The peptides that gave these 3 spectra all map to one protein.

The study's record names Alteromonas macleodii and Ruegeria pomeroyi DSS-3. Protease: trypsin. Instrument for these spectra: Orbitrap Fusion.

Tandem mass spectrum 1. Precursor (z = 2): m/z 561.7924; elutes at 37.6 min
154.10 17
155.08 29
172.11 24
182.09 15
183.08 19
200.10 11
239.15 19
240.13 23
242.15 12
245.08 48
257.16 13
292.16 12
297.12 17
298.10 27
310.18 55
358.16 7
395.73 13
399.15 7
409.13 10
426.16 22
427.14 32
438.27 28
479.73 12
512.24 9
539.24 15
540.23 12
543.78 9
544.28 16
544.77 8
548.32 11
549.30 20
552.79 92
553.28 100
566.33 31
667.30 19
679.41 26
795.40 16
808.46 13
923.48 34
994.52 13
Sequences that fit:
1. QADEIQKYK [confident]
Interpreted peaks:
154.10 17 none
155.08 29 none
172.11 24 a2
182.09 15 b2-H2O
183.08 19 b2-NH3
200.10 11 b2
239.15 19 none
240.13 23 none
242.15 12 internal-IQ
245.08 48 internal-DE
257.16 13 internal-QK
292.16 12 y2-H2O
297.12 17 b3-H2O
298.10 27 b3-NH3
310.18 55 y2
358.16 7 internal-DEI
395.73 13 y6-H2O++
399.15 7 none
409.13 10 none
426.16 22 b4-H2O
427.14 32 b4-NH3
438.27 28 y3
479.73 12 b8-H2O++
512.24 9 none
539.24 15 b5-H2O
540.23 12 b5-NH3
543.78 9 none
544.28 16 none
544.77 8 none
548.32 11 y4-H2O
549.30 20 y4-NH3
552.79 92 precursor-H2O++
553.28 100 precursor-NH3++
566.33 31 y4
667.30 19 b6-H2O
679.41 26 y5
795.40 16 b7-H2O
808.46 13 y6
923.48 34 y7
994.52 13 y8

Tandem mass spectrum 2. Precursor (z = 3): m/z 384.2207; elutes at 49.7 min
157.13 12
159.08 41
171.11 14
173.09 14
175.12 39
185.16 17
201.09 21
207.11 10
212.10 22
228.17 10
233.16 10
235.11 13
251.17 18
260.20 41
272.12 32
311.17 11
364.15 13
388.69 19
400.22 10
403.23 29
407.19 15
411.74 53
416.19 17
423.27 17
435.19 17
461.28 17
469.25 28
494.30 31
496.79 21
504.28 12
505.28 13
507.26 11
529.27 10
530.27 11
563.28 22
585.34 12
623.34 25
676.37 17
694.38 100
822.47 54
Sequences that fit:
1. GTAVKAEAYLK [confident]
Interpreted peaks:
157.13 12 none
159.08 41 b2
171.11 14 internal-AV
173.09 14 internal-TA
175.12 39 none
185.16 17 none
201.09 21 internal-AE
207.11 10 internal-AY-CO
212.10 22 b3-H2O
228.17 10 internal-VK
233.16 10 none
235.11 13 internal-AY
251.17 18 none
260.20 41 y2
272.12 32 internal-AEA
311.17 11 b4-H2O
364.15 13 internal-EAY
388.69 19 none
400.22 10 internal-KAEA
403.23 29 y7-NH3++
407.19 15 none
411.74 53 y7++
416.19 17 none
423.27 17 none
435.19 17 internal-AEAY
461.28 17 y8++
469.25 28 none
494.30 31 y4
496.79 21 y9++
504.28 12 none
505.28 13 none
507.26 11 none
529.27 10 none
530.27 11 none
563.28 22 none
585.34 12 none
623.34 25 y5
676.37 17 y6-H2O
694.38 100 y6
822.47 54 y7

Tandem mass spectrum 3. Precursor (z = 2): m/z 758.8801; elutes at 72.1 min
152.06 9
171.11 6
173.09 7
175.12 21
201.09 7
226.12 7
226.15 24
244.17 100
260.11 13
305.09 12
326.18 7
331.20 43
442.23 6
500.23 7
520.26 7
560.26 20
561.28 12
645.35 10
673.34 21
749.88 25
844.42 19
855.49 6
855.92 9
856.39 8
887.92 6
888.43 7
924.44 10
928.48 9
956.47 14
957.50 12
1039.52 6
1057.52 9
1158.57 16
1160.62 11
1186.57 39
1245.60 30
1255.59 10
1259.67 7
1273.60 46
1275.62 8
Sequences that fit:
1. SGC[+57.0215]VRIPWTESPK [confident]
Interpreted peaks:
152.06 9 none
171.11 6 none
173.09 7 none
175.12 21 none
201.09 7 none
226.12 7 none
226.15 24 y2-H2O
244.17 100 y2
260.11 13 internal-C[+57.0215]V
305.09 12 b3
326.18 7 none
331.20 43 y3
442.23 6 y4-H2O
500.23 7 none
520.26 7 b9-H2O++
560.26 20 b5
561.28 12 y5
645.35 10 a6
673.34 21 b6
749.88 25 precursor-H2O++
844.42 19 y7
855.49 6 none
855.92 9 none
856.39 8 none
887.92 6 none
888.43 7 none
924.44 10 none
928.48 9 a8
956.47 14 b8
957.50 12 y8
1039.52 6 b9-H2O
1057.52 9 b9
1158.57 16 a10
1160.62 11 none
1186.57 39 b10
1245.60 30 a11
1255.59 10 b11-H2O
1259.67 7 none
1273.60 46 b11
1275.62 8 none

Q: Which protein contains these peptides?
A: Glutamine synthetase (glnA, Q5LR37, Ruegeria pomeroyi).

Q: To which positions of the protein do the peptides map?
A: GTAVKAEAYLK (107-117), QADEIQKYK (231-239), SGCVRIPWTESPK (340-352).

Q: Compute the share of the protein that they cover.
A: They cover 7% of the protein, 33 of its 468 residues.